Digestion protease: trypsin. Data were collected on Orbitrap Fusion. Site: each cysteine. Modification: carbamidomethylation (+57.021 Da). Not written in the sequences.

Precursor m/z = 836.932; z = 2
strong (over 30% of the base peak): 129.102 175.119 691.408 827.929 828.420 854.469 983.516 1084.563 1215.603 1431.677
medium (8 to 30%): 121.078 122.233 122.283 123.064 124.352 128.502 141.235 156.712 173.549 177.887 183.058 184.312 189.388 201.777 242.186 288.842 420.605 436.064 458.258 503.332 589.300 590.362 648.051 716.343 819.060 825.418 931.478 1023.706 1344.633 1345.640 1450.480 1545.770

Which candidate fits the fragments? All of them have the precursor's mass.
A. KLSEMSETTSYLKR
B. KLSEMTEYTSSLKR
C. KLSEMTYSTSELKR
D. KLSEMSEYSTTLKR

B, i.e. KLSEMTEYTSSLKR.

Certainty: 0.99
What each peak is:
m/z 1084.563: y9
m/z 1431.677: y12
m/z 828.420: prec-NH3²⁺
m/z 1215.603: y10
m/z 827.929: prec-H2O²⁺
m/z 854.469: y7
m/z 983.516: y8
m/z 691.408: y6
m/z 175.119: y1
m/z 242.186: b2
m/z 716.343: y12²⁺
m/z 590.362: y5
m/z 1345.640: y11 13C
m/z 1344.633: y11
m/z 589.300: b5
m/z 458.258: b4
m/z 503.332: y4